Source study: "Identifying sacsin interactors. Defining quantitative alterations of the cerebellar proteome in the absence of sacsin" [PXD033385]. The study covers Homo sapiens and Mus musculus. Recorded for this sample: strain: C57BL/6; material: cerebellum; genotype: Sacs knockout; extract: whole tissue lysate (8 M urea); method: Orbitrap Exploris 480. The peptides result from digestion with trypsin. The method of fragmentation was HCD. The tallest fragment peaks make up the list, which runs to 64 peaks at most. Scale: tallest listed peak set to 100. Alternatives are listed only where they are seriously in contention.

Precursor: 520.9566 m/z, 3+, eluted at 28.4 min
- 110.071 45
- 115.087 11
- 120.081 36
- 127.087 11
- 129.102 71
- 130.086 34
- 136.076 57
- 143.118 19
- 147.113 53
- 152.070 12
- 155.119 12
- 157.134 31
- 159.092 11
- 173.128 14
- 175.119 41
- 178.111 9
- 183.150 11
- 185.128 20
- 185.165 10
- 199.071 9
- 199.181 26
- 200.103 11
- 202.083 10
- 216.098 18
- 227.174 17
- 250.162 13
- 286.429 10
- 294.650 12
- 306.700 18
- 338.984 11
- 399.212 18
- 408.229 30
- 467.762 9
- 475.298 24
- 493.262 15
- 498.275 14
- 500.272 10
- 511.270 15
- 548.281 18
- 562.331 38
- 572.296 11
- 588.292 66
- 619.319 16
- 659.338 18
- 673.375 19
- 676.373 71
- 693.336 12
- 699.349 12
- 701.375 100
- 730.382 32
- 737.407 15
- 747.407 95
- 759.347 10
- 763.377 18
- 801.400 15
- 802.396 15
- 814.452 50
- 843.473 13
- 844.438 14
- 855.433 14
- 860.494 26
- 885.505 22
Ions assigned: y1 +K at 147.11, y4 +ATR at 475.30, y5 +S at 562.33, y6 +N at 676.37, y7 +A at 747.41, y8 +L at 860.49, b4 at 588.29, b4²⁺ at 294.65, b5 +L at 701.38, b6 +L at 814.45, b7 +A at 885.51, b8²⁺ +N at 500.27, y1-H2O at 129.10, y1-NH3 at 130.09, y6-NH3 at 659.34, y7-NH3 at 730.38, y8-NH3 at 843.47, a5 at 673.38, int. LA-CO at 157.13, int. LA at 185.13, int. LL-CO at 199.18, int. NS at 202.08, int. LL at 227.17, immonium W at 159.09
Sequence: RW[Oxidation]TQLLANSATRK
P(correct): 70%
Also possible: another sequence or form (confidence 30%)
Measured neutral mass: 1559.848 Da